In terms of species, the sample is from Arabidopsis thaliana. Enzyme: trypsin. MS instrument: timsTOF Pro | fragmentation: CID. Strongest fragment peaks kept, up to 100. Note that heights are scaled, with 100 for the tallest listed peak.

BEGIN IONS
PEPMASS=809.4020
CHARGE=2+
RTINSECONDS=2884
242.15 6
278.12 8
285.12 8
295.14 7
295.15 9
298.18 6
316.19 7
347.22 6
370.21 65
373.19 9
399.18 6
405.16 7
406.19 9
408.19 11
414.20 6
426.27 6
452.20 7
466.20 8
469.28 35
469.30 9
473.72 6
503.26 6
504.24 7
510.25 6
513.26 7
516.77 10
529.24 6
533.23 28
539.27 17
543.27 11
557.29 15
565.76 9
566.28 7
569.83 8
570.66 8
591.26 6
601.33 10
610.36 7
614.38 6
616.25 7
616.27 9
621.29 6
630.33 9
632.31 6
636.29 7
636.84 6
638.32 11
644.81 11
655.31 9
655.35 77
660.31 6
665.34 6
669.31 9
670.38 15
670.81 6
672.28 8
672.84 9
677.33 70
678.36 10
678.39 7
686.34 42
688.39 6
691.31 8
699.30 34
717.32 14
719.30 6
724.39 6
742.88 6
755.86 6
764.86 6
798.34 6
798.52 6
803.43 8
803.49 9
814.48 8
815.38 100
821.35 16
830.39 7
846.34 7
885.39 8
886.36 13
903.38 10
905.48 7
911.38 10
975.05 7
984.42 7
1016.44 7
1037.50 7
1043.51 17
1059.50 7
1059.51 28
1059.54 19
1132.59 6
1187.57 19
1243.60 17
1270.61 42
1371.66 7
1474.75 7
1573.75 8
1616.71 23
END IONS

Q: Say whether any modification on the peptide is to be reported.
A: Modified: yes (carbamidomethylation on C7).

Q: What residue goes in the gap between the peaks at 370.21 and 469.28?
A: Gap 99.07: valine (V), residue mass 99.07.

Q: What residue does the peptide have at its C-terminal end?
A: P (proline).

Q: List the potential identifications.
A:
- IQQVGEC(cam)PFQTTIP (firm, 99%)

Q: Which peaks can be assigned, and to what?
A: {"b7+": 815.38, "b6+": 655.35, "b3+": 370.21, "b11-H2O+": 1270.61, "b4+": 469.28, "b10+": 1187.57, "b6-NH3+": 638.32, "internal PFQ": 373.19, "y7+": 803.43, "internal C(cam)PF": 405.16, "b9+": 1059.50, "internal TTI": 316.19, "b12-H2O+": 1371.66, "b2+": 242.15, "internal TTI-H2O": 298.18, "b7-NH3+": 798.34}